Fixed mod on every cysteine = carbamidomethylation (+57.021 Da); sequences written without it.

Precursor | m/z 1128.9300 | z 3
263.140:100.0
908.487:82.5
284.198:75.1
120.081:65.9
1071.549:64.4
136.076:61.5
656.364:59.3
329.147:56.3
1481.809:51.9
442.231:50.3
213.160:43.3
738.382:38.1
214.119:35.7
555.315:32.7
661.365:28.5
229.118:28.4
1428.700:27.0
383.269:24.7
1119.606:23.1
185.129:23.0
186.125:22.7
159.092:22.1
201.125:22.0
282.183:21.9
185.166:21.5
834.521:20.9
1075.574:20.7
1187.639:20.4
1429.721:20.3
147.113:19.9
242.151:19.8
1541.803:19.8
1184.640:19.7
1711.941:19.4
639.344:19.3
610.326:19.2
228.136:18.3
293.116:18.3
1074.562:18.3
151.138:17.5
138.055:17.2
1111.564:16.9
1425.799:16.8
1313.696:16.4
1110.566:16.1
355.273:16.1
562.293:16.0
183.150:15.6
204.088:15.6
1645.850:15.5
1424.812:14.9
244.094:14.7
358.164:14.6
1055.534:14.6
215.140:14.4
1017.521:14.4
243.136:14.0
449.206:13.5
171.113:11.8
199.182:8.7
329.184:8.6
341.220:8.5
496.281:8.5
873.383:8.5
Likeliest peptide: NVDLLTPLATQLTYEGLIDEIYGIQNSYVK isolated at M+1
Match confidence: 0.75
Next best: NVDLLTPLATQ(+0.98)LTYEGLIDEIYGIQNSYVK, probability 0.15
Deamidation and a 13C precursor both add about 1 Da.
Species: Homo sapiens
Annotation, taking the likeliest candidate: y8 = 908.487, internal-GLI = 284.198, y9 = 1071.549, Imm-Y = 136.076, b6 = 656.364, b3 = 329.147, b4 = 442.231, y6 = 738.382, b2 = 214.119, b5 = 555.315, y12 = 1428.700, a2 = 186.125, internal-PLA = 282.183, y1 = 147.113, y13 = 1541.803, y10 = 1184.640, b6-NH3 = 639.344, y5 = 610.326, y11 = 1313.696, internal-IDE = 358.164, y4 = 496.281

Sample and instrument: The specimen is from Homo sapiens. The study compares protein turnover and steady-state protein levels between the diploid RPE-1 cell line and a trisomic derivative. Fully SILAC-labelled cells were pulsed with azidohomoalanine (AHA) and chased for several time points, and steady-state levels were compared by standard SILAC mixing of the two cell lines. The sample: strain: RPE-1; material: cells. Enzyme: trypsin. Ion dissociation was performed by HCD.